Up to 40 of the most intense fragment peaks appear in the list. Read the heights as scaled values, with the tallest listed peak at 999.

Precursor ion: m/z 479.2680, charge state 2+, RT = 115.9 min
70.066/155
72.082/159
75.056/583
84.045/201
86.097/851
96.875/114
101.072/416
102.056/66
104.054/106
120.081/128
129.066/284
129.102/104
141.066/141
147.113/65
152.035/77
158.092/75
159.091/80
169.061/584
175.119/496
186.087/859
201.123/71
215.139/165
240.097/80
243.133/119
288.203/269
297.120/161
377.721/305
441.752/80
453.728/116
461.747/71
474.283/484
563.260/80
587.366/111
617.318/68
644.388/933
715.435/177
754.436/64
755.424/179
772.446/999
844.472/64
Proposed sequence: GQQGLWIR
Posterior probability: 0.99
PTMs: none
Mass error: +2.3 ppm
Intensity explained: 66%
Cleavages seen: 6 of 7
Order not shown by the fragments: G1-Q2
Marked peaks:
70.066/155 <none>
72.082/159 <none>
75.056/583 <none>
84.045/201 <imm Q-NH3>
86.097/851 <imm L/I>
96.875/114 <none>
101.072/416 <imm Q>
102.056/66 <none>
104.054/106 <none>
120.081/128 <none>
129.066/284 <none>
129.102/104 <none>
141.066/141 <none>
147.113/65 <none>
152.035/77 <none>
158.092/75 <a2>
159.091/80 <imm W>
169.061/584 <b2-NH3>
175.119/496 <y1>
186.087/859 <b2>
201.123/71 <none>
215.139/165 <none>
240.097/80 <none>
243.133/119 <none>
288.203/269 <y2>
297.120/161 <b3-NH3>
377.721/305 <none>
441.752/80 <none>
453.728/116 <none>
461.747/71 <none>
474.283/484 <y3>
563.260/80 <none>
587.366/111 <y4>
617.318/68 <none>
644.388/933 <y5>
715.435/177 <none>
754.436/64 <none>
755.424/179 <y6-NH3>
772.446/999 <y6>
844.472/64 <none>

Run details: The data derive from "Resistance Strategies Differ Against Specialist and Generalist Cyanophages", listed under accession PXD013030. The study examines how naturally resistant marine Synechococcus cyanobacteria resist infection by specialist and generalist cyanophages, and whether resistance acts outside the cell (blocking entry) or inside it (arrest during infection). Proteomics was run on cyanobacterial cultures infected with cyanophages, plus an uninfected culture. Sample details: organism: Synechococcus; treatment: cyanophage infection. Enzyme used for proteolysis: trypsin. Acquisition details: instrument Q Exactive, fragmentation HCD.